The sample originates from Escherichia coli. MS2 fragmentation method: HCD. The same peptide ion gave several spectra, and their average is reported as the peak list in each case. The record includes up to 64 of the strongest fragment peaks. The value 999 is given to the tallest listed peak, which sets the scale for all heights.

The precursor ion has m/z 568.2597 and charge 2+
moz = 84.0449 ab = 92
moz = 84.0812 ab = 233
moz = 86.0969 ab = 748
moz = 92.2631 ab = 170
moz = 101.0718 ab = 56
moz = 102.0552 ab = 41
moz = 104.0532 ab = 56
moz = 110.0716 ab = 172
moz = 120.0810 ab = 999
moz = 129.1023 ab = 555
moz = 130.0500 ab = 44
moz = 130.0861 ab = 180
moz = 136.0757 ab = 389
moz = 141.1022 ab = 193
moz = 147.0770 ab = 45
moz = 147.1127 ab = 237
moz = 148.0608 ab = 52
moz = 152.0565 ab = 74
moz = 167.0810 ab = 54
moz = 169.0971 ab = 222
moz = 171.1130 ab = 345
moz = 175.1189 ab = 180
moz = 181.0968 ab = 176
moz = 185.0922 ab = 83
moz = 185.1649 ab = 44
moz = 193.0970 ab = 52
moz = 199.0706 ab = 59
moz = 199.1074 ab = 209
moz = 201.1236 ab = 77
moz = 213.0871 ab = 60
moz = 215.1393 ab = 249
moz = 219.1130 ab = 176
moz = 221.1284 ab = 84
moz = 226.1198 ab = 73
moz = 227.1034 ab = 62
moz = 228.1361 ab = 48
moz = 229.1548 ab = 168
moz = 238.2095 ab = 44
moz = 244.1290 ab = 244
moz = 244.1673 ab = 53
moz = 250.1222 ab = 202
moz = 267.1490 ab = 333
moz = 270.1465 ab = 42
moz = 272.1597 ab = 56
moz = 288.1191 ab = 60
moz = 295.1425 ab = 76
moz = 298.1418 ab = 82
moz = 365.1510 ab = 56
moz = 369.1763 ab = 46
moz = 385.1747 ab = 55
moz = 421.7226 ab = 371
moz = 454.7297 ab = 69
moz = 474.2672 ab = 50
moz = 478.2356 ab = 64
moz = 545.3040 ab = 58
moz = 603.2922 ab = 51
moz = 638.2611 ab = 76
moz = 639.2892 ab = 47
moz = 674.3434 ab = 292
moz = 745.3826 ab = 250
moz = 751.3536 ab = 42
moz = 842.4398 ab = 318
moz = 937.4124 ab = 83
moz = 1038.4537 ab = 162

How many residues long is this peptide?
It has 10 residues.

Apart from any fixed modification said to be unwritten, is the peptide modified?
Yes, the peptide is modified: carbamidomethylation on C6.

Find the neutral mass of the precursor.
1134.505 Da, from (m/z − 1.00728) × 2.

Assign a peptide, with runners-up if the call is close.
PTADLC[+57.0215]IDCK
Assignment confidence: 99%

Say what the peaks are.
imm K-17: 84.0812
imm L/I: 86.0969
y1-18: 129.1023
y1-17: 130.0861
y1: 147.1127
a2: 171.1130
b2-18: 181.0968
b2: 199.1074
y2: 250.1222
b3: 270.1465
int. TAD: 288.1191
y3: 365.1510
b4: 385.1747
y4: 478.2356
y5: 638.2611
y6: 751.3536
y8: 937.4124
y9: 1038.4537

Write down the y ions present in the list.
y1, y2, y3, y4, y5, y6, y8 and y9.

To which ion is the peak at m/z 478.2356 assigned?
m/z 478.2356 is y4: the last 4 residues (IDCK), charge 1+.

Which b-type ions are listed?
b2, b3 and b4.